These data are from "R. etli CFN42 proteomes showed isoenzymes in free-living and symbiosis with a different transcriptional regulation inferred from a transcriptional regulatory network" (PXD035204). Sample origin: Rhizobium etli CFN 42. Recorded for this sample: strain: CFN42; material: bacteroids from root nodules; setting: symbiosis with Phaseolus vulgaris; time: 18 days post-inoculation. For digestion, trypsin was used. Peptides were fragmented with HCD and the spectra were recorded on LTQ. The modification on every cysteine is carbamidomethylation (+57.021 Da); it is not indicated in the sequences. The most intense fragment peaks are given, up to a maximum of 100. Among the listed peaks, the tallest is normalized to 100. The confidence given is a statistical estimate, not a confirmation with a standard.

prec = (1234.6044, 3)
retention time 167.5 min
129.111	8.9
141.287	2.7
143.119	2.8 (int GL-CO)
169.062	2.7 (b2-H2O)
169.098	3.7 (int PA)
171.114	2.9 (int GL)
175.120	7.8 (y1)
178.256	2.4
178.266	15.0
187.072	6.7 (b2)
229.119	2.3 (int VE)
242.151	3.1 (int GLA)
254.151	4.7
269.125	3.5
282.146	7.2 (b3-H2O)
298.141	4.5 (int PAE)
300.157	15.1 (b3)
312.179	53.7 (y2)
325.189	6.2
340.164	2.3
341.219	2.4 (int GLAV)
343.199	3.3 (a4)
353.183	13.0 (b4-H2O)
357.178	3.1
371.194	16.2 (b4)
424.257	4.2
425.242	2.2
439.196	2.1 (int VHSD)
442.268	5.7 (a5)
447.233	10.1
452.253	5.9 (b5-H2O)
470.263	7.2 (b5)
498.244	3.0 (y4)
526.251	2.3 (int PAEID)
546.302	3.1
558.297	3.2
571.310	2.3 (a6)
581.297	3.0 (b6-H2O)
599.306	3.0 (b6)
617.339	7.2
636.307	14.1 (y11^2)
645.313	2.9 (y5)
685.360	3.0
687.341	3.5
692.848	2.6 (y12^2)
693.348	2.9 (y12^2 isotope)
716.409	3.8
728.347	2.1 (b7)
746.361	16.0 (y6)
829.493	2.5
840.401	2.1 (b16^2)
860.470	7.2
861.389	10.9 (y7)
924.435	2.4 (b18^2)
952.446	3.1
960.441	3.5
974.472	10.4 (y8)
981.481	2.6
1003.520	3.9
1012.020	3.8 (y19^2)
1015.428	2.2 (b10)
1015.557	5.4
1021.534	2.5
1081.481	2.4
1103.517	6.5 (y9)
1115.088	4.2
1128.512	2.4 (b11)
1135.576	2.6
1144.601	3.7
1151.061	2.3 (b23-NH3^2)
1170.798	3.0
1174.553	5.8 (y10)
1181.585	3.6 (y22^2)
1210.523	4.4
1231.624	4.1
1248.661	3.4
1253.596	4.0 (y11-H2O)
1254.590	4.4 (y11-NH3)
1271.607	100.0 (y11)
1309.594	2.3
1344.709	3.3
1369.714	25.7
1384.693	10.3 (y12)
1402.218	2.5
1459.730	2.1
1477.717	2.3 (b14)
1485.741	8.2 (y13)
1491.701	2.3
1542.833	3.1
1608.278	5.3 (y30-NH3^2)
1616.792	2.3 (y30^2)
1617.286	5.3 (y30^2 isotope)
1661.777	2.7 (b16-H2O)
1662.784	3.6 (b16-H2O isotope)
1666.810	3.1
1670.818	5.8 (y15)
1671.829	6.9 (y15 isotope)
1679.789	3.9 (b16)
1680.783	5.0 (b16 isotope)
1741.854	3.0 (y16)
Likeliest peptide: EGLAVEEGDDLIVHSDPALAGQTLPAEIDTFADHR, very high, 99%
Precursor error: +1.5 ppm | Intensity explained: 70% | Backbone bonds with an ion: 26 of 34 | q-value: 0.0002 | Source protein: 3-phosphoshikimate 1-carboxyvinyltransferase (aroA, Q2KBU1) | Location: 341-375 | Taxon: Rhizobium etli | Measured neutral mass: 3700.791 Da | Order not shown by the fragments: E1-G2, G8-D10, I12-V13, S15-D16, P17-A18, G21-Q22, A32-D33